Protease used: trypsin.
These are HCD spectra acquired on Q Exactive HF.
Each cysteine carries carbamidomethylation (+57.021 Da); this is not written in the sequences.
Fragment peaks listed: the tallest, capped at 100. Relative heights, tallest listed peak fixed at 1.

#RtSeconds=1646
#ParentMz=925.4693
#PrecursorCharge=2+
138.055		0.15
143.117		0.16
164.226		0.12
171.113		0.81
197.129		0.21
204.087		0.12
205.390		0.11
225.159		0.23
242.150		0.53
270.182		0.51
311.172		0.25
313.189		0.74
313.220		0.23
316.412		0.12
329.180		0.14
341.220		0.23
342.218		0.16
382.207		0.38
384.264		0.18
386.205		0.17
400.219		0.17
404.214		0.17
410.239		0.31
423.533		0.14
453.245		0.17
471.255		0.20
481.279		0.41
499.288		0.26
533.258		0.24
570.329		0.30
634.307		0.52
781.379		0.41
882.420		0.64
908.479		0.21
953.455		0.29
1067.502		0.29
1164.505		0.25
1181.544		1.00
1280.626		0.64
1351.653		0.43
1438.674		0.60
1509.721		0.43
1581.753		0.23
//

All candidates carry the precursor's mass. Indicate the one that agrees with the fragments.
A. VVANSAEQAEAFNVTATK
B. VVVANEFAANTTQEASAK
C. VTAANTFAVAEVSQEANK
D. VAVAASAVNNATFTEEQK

The answer is VAVAASAVNNATFTEEQK, option D.

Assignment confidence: 99%
Identified fragments: 404.214 [y3] | 533.258 [y4] | 634.307 [y5] | 781.379 [y6] | 882.420 [y7] | 953.455 [y8] | 1067.502 [y9] | 1181.544 [y10] | 1280.626 [y11] | 1351.653 [y12] | 1438.674 [y13] | 1509.721 [y14] | 171.113 [b2] | 270.182 [b3] | 341.220 [b4] | 499.288 [b6] | 570.329 [b7] | 386.205 [y3-H2O] | 1164.505 [y10-NH3] | 481.279 [b6-H2O] | 143.117 [a2] | 242.150 [int(AVA)] | 313.189 [int(AVAA)] | 329.180 [int(VAAS)]